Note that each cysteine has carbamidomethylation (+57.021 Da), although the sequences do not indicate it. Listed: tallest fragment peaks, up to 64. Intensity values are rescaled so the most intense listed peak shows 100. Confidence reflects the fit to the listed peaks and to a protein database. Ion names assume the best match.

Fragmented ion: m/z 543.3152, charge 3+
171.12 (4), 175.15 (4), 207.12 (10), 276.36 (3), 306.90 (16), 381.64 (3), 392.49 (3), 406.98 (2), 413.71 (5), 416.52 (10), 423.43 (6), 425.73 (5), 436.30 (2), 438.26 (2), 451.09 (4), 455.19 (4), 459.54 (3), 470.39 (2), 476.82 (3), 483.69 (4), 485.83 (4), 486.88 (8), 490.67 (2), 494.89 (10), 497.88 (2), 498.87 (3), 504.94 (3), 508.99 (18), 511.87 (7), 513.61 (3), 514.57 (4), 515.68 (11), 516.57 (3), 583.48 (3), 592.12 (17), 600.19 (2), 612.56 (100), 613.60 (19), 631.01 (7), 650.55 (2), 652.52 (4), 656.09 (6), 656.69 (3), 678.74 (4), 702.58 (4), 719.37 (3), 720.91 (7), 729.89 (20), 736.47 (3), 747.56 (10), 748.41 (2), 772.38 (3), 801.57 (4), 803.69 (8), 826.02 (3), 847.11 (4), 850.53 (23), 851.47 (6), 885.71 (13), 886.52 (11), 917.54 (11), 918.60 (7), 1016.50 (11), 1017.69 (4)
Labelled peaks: 175.15 -> y1 +R | 416.52 -> y3 +LK | 515.68 -> y4 +V | 612.56 -> y5 +P | 306.90 -> y5++ | 592.12 -> y11++ | 656.09 -> y12++ +K | 729.89 -> y13++ +F | 171.12 -> b2 +AV | 803.69 -> b8 | 917.54 -> b9 +N | 459.54 -> b9++ | 1016.50 -> b10 +V | 508.99 -> b10++ | 516.57 -> y4 M+1 | 613.60 -> y5 M+1 | 918.60 -> b9 M+1 | 1017.69 -> b10 M+1
Plausible peptides:
1. AVFKGGQDNVPVLKR	99%
PTMs: none
Elemental formula: C73H122N22O20
Error: +2.0 ppm
Explained intensity: 55%
Bonds covered: 9 of 14
Protein match: Sodium/potassium-transporting ATPase subunit alpha (ATP1A3, F1MR06)
Location: 435-449
Organism: Bos taurus
Measured neutral mass: 1626.924 Da

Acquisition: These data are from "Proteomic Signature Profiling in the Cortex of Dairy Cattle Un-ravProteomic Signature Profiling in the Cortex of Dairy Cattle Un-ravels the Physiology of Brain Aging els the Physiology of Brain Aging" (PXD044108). Sample species: Bos taurus. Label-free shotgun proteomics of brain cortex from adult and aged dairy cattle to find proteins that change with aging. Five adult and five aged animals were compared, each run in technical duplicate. The protein sample was treated with trypsin for digestion. The instrument was LTQ Orbitrap, and the fragmentation method was CID. Fragment m/z values are accurate only to about 0.5.